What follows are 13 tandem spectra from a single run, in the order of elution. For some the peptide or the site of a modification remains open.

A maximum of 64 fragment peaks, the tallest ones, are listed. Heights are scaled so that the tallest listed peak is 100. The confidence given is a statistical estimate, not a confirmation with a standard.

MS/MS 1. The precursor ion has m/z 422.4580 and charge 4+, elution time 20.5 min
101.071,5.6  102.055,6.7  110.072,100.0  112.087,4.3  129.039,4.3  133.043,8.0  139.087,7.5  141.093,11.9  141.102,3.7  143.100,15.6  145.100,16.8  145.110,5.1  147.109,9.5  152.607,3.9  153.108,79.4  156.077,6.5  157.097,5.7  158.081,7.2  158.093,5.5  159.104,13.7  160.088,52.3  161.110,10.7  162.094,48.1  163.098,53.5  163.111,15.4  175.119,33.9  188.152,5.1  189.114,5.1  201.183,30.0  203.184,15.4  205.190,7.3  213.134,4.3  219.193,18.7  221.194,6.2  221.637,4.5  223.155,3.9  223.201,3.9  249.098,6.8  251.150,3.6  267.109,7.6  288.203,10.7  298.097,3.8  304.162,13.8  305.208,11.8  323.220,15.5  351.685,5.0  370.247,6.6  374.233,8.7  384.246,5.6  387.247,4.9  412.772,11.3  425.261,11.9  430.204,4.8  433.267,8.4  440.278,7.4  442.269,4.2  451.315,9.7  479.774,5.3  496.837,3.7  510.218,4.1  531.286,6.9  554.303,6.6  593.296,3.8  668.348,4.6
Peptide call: (itraq8)-QC(cam)HEC(cam)IEHIR isolated at M+1
Reliability: high
Other contenders: none in contention
Taxon: Homo sapiens
Matched peaks: 101.071 = imm Q; 102.055 = imm E; 110.072 = imm H; 112.087 = imm R-NH3; 133.043 = imm C(cam); 158.093 = y1-NH3; 175.119 = y1; 213.134 = y3++; 288.203 = y2; 425.261 = y3; 430.204 = b4++; 433.267 = b1; 510.218 = b5++; 554.303 = y4; 593.296 = b2

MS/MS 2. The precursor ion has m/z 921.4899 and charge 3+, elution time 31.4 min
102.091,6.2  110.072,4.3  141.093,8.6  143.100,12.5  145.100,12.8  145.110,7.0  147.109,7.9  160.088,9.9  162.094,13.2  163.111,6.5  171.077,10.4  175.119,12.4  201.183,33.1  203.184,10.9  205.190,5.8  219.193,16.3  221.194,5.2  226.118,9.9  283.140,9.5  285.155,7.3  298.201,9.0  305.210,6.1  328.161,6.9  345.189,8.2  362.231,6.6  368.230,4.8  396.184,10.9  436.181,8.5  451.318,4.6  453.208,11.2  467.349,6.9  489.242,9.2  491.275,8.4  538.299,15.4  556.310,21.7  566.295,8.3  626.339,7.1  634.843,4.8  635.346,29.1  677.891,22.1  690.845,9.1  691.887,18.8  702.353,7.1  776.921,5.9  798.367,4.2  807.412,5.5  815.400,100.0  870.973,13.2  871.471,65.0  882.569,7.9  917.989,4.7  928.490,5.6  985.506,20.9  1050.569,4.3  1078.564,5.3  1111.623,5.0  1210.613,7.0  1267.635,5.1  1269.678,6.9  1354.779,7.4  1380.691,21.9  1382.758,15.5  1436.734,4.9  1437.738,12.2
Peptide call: not identified

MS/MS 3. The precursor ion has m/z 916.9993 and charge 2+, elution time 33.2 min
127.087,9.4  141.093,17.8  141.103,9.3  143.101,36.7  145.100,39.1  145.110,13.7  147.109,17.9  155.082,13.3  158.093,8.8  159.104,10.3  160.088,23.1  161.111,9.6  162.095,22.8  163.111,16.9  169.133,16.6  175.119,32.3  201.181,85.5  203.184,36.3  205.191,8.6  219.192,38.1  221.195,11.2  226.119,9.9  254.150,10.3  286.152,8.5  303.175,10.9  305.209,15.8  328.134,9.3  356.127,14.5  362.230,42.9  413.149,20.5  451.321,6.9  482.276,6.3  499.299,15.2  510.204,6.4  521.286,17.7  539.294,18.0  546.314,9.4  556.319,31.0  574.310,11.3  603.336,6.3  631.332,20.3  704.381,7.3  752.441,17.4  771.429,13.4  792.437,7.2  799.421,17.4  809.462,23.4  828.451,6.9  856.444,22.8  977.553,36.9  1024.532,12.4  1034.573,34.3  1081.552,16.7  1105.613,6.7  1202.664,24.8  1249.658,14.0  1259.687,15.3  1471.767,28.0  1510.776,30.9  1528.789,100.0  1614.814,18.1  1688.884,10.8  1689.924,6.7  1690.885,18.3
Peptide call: (itraq8)-GE(-h2o)TGPAGPAGPVGPVGAR
Reliability: moderate
Other contenders: (itraq8)-GET(-h2o)GPAGPAGPVGPVGAR, very low
The doubt is over which residue is modified.
Taxon: Homo sapiens
Matched peaks for the leading candidate: 158.093 = y1-NH3; 175.119 = y1; 226.119 = internal-GPA; 254.150 = internal-GPV; 286.152 = y3-NH3; 303.175 = y3; 362.230 = b1; 482.276 = y5-NH3; 499.299 = y5; 539.294 = y6-NH3; 546.314 = a3; 556.319 = y6; 574.310 = b3; 603.336 = a4; 631.332 = b4; 752.441 = y8; 771.429 = a6; 792.437 = y9-NH3; 799.421 = b6; 809.462 = y9; 828.451 = a7; 856.444 = b7; 977.553 = y11; 1024.532 = b9; 1034.573 = y12; 1081.552 = b10; 1105.613 = y13; 1202.664 = y14; 1259.687 = y15; 1471.767 = y17

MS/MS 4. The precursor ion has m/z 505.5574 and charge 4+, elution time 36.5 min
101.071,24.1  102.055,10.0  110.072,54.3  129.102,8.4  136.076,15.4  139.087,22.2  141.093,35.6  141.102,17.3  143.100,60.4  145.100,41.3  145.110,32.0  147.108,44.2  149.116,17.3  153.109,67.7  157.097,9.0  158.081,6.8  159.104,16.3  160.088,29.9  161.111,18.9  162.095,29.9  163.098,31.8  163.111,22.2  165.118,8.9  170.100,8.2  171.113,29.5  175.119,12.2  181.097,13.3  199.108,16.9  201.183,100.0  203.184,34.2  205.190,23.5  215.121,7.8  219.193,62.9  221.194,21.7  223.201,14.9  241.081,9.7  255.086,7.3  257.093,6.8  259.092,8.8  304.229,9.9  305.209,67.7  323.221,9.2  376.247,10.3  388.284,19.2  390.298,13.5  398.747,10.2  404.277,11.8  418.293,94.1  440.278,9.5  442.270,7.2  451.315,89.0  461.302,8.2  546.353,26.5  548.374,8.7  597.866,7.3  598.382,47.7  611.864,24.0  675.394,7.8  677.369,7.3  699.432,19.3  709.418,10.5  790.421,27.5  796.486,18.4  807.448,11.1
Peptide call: (itraq8)-LQEDK(itraq8)PTFK(itraq8) isolated at M+1
Reliability: very high
Other contenders: none in contention
Taxon: Homo sapiens
Matched peaks: 101.071 = imm Q; 102.055 = imm E; 305.209 = tag ion; 390.298 = a1; 398.747 = y4++; 418.293 = b1; 451.315 = y1; 546.353 = b2; 598.382 = y2; 611.864 = b5++; 675.394 = b3; 699.432 = y3; 790.421 = b4; 796.486 = y4

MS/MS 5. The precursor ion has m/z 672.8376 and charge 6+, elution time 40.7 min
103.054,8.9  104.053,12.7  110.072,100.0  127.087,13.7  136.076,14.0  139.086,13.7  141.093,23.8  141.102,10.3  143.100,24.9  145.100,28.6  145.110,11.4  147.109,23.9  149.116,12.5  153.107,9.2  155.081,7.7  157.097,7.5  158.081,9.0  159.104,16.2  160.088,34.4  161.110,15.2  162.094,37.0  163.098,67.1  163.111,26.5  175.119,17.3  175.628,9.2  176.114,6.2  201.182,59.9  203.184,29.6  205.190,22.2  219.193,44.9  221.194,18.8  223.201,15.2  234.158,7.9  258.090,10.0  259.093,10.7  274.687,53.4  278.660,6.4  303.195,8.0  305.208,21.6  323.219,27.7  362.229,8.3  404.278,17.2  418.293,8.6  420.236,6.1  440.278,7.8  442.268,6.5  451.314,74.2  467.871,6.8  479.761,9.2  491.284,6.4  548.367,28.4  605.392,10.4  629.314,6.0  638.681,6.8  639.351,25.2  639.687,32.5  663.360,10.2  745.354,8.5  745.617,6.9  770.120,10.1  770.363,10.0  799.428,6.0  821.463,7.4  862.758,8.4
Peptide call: none found

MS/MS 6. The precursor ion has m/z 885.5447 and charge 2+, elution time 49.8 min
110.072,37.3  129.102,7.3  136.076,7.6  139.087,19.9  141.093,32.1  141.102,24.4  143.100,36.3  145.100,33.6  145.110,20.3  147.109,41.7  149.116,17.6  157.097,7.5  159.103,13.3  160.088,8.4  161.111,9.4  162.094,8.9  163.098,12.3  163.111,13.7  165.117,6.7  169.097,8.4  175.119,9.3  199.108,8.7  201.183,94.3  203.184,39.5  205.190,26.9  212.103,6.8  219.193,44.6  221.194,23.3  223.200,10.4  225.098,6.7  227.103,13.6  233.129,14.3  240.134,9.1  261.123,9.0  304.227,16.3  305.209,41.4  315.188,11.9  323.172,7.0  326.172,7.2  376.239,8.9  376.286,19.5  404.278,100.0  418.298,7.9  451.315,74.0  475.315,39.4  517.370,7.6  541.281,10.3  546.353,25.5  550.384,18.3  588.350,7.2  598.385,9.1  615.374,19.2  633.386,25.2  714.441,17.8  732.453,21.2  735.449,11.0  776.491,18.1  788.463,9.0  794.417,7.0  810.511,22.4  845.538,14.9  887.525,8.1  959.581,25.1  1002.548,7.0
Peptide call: (itraq8)-VAASVLNPYVK(itraq8) isolated at M+1
Reliability: very high
Other contenders: none in contention
Taxon: Homo sapiens
Matched peaks: 136.076 = imm Y; 305.209 = tag ion; 376.286 = a1; 404.278 = b1; 451.315 = y1; 475.315 = b2; 546.353 = b3; 550.384 = y2; 615.374 = b4-H2O; 633.386 = b4; 714.441 = b5-H2O; 732.453 = b5; 845.538 = b6; 959.581 = b7

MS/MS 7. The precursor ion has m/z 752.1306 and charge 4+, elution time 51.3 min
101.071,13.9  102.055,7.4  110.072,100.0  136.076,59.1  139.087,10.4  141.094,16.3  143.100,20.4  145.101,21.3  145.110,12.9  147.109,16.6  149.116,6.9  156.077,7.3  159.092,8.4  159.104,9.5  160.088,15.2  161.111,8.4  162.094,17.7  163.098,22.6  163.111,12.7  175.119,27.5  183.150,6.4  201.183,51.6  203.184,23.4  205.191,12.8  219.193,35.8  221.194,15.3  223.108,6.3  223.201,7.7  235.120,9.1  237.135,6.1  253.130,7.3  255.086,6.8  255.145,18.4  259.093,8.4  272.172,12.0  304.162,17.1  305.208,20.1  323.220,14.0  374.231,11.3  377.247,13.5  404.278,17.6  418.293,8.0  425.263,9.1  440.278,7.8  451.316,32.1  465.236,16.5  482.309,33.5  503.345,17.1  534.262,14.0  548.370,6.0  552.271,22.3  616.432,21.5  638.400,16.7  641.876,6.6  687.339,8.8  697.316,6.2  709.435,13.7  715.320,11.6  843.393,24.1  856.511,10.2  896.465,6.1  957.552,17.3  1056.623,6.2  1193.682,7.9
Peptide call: (itraq8)-C(cam)SYQPTM(ox)EGVHTVHVTFAGVPIPR isolated at M+2
Reliability: low
Other contenders: (itraq8)-C(cam)SYQP(ox)TMEGVHTVHVTFAGVPIPR isolated at M+2, very low
The doubt is over which residue is modified.
Taxon: Homo sapiens
Matched peaks for the leading candidate: 101.071 = imm Q; 102.055 = imm E; 110.072 = imm H; 136.076 = imm Y; 175.119 = y1; 255.145 = y2-NH3; 272.172 = y2; 482.309 = y4; 534.262 = b2-H2O; 552.271 = b2; 638.400 = y6; 687.339 = a3; 709.435 = y7; 843.393 = b4; 856.511 = y8; 957.552 = y9; 1056.623 = y10; 1193.682 = y11

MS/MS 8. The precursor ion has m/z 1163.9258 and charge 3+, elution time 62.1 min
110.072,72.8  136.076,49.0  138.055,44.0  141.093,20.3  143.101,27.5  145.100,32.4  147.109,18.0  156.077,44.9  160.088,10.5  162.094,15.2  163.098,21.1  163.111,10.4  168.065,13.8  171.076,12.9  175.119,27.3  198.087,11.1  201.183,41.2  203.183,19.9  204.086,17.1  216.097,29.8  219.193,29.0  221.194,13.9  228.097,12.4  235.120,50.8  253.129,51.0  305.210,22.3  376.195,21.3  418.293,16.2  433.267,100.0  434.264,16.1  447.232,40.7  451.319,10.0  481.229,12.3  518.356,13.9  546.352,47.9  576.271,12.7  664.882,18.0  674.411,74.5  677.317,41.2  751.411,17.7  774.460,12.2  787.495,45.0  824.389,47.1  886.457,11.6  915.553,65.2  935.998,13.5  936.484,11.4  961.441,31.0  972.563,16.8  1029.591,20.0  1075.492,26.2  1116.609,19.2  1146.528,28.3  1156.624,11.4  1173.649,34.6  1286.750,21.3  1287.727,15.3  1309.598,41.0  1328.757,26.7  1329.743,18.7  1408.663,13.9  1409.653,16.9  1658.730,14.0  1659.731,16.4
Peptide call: (itraq8)-QLQLQGGSGLNTGSALSYVYANHFTEAGGSR isolated at M+2
Reliability: very high
Other contenders: none in contention
Taxon: Homo sapiens
Matched peaks: 110.072 = imm H; 136.076 = imm Y; 160.088 = y3++; 175.119 = y1; 198.087 = internal-NT-H2O; 216.097 = internal-NT; 305.210 = tag ion; 376.195 = y4; 433.267 = b1; 447.232 = y5; 481.229 = y9++; 518.356 = a2; 546.352 = b2; 576.271 = y6; 674.411 = b3; 677.317 = y7; 787.495 = b4; 824.389 = y8; 915.553 = b5; 961.441 = y9; 972.563 = b6; 1029.591 = b7; 1075.492 = y10; 1146.528 = y11; 1156.624 = b9-NH3; 1173.649 = b9; 1286.750 = b10; 1309.598 = y12; 1408.663 = y13; 1658.730 = y15; 1659.731 = y15 isotope

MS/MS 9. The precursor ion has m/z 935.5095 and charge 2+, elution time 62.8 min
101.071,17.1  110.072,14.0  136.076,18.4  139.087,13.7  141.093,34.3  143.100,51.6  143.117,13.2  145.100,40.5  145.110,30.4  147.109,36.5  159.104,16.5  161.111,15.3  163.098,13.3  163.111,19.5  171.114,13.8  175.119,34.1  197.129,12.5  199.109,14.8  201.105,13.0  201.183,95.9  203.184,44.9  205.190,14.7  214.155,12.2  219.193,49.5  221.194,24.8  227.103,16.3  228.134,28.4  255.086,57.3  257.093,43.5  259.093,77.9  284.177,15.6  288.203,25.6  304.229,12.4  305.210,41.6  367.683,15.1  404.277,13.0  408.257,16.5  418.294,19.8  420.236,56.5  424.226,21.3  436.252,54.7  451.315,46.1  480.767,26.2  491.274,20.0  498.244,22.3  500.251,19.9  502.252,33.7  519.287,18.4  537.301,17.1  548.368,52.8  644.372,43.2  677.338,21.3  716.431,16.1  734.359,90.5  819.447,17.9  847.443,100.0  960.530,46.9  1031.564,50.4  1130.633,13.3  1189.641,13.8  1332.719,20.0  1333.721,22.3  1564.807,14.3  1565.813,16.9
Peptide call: (itraq8)-MTPTVLYDVQELR isolated at M+1
Reliability: moderate
Other contenders: none in contention
Matched peaks: 101.071 = imm Q; 136.076 = imm Y; 175.119 = y1; 288.203 = y2; 408.257 = a1; 436.252 = b1; 519.287 = b2-H2O; 537.301 = b2; 644.372 = y5; 1332.719 = y11; 1333.721 = y11 isotope

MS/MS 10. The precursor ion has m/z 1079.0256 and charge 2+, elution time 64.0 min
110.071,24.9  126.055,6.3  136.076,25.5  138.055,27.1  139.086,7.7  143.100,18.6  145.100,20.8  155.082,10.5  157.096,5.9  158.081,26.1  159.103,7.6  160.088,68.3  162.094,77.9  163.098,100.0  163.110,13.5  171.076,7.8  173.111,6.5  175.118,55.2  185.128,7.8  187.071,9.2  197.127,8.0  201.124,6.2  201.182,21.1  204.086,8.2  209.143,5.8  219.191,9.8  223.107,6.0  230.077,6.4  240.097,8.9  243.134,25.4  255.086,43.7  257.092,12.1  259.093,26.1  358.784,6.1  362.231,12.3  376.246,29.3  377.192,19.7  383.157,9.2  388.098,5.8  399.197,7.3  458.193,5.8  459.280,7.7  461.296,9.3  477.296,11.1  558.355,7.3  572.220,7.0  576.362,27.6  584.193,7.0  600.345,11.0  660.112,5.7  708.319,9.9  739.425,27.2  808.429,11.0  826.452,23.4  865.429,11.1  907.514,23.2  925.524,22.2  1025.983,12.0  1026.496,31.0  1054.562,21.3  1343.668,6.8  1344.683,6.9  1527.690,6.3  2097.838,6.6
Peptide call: (itraq8)-ATVYSVEQDNDLELADA
Reliability: high
Other contenders: none in contention
Taxon: Homo sapiens
Matched peaks: 136.076 = imm Y; 187.071 = y2-H2O; 376.246 = b1; 459.280 = b2-H2O; 477.296 = b2; 558.355 = b3-H2O; 576.362 = b3; 739.425 = b4; 826.452 = b5; 907.514 = b6-H2O; 925.524 = b6; 1054.562 = b7

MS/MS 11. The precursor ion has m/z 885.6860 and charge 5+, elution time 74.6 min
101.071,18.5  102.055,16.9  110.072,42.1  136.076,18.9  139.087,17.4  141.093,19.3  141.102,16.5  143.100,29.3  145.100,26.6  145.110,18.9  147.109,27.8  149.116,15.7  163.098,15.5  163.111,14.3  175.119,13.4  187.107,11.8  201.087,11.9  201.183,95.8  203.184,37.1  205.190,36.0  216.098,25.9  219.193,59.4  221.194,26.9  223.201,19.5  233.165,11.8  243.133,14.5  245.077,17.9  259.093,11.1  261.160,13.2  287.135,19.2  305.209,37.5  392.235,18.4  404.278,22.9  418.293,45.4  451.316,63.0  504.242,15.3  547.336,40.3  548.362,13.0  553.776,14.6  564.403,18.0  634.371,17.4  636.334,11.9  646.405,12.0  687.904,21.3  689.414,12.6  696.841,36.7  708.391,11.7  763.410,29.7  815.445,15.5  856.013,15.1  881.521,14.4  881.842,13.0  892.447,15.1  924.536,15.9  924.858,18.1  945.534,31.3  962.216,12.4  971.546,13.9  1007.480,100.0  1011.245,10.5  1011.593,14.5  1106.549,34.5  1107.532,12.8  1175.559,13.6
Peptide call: (itraq8)-LESEEDVSQAFLEAVAEEK(itraq8)PHVK(itraq8)PYFSK(itraq8) isolated at M+1
Reliability: very high
Other contenders: none in contention
Taxon: Homo sapiens
Matched peaks: 101.071 = imm Q; 102.055 = imm E; 110.072 = imm H; 136.076 = imm Y; 287.135 = internal-SQA; 305.209 = tag ion; 418.293 = b1; 451.316 = y1; 547.336 = b2; 634.371 = b3; 689.414 = y6++; 763.410 = b4; 856.013 = y9++; 881.521 = y15+++; 892.447 = b5; 924.536 = y16+++; 945.534 = y5; 962.216 = y17+++; 1007.480 = b6; 1011.245 = y18+++; 1106.549 = b7; 1175.559 = b8-H2O

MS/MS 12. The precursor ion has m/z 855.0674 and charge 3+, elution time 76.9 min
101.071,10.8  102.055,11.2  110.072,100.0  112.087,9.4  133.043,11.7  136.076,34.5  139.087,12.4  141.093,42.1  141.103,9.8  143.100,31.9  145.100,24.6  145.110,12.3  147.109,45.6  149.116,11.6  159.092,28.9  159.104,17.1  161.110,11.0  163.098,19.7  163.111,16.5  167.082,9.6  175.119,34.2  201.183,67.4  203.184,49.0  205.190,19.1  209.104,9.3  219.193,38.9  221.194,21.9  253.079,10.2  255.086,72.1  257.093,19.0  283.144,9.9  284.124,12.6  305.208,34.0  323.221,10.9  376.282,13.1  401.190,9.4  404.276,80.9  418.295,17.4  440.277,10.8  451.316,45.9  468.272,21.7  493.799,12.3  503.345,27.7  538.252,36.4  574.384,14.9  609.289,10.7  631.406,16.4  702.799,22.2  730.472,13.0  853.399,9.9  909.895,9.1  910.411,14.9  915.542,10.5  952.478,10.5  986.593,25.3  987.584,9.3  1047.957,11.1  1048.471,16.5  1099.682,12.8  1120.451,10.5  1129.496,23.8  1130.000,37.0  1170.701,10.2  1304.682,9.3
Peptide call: none found

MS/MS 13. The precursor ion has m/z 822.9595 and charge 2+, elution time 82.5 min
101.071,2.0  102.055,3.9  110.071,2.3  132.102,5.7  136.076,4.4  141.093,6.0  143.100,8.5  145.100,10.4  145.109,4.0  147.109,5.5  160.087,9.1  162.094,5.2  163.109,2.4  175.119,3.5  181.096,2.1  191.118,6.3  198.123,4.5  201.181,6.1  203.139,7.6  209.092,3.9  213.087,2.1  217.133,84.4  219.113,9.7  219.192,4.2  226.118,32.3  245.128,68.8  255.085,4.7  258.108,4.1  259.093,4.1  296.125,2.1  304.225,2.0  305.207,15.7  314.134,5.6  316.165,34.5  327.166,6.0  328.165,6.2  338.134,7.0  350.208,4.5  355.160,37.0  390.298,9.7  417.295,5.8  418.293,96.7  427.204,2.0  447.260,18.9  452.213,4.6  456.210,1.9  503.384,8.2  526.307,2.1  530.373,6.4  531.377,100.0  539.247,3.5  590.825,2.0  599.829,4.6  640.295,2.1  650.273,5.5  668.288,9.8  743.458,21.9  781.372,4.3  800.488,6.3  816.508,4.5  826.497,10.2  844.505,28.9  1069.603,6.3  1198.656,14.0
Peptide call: (itraq8)-ILPDTPQEPFAL
Reliability: very high
Other contenders: none in contention
Taxon: Homo sapiens
Matched peaks: 101.071 = imm Q; 102.055 = imm E; 132.102 = y1; 191.118 = internal-FA-CO; 198.123 = internal-PQ-CO; 203.139 = y2; 213.087 = internal-PD; 217.133 = internal-PF-CO; 219.113 = internal-FA; 226.118 = internal-PQ; 245.128 = internal-PF; 258.108 = internal-QE; 296.125 = internal-PDT-H2O; 314.134 = internal-PDT; 316.165 = internal-PFA; 327.166 = internal-TPQ; 350.208 = y3; 355.160 = internal-PQE; 390.298 = a1; 418.293 = b1; 447.260 = y4; 452.213 = internal-PQEP; 456.210 = internal-TPQE; 503.384 = a2; 531.377 = b2; 539.247 = internal-PDTPQ; 668.288 = internal-PDTPQE; 743.458 = b4; 816.508 = a5; 826.497 = b5-H2O; 844.505 = b5; 1069.603 = b7; 1198.656 = b8

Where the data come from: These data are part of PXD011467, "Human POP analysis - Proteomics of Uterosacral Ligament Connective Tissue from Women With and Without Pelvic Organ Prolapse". The origin of the sample is Homo sapiens. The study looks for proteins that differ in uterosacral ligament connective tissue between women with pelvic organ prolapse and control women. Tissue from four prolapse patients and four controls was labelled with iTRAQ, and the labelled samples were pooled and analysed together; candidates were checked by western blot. Experimental condition: material: uterosacral ligament connective tissue. Digestion: trypsin. The data come from Q Exactive.